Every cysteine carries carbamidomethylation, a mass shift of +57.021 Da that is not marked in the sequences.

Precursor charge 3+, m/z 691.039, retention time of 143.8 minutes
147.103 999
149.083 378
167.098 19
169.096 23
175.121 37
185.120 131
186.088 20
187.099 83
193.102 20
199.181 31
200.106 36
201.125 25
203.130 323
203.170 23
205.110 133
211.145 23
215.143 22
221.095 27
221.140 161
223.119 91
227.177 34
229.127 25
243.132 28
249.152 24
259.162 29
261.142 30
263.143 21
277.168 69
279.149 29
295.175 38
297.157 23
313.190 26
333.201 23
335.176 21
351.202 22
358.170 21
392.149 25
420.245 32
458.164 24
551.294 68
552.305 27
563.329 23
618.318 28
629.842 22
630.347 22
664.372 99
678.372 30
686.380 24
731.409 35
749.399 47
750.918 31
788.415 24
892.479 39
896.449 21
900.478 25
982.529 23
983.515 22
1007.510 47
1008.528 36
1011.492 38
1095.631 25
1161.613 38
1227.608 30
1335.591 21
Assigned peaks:
199.181: a2
227.177: b2
420.245: y4
551.294: y5
664.372: y6
731.409: b6
892.479: y8
1007.510: y9
1227.608: y11
Best hit: LLLDEFLGYDDILMSSVK
Confidence: good, 90%
Elemental formula: C95H151N19O30S
Calculated mass: 2070.0595 Da
Explained intensity: 10%
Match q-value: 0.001
Protein: Membralin (TMEM259, Q4ZIN3)
Measured neutral mass: 2070.095 Da
Residues the ladder does not order: L3-F6, G8-Y9, D11-I12, S15-K18

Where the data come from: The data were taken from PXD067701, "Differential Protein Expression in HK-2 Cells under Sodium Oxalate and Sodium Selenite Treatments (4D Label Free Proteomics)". Taxonomy: Homo sapiens. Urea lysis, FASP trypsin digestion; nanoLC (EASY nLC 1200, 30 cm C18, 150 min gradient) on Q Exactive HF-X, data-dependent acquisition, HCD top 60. The sample: strain: HK-2; material: cells. The protein sample was treated with trypsin for digestion. Frag. method: HCD.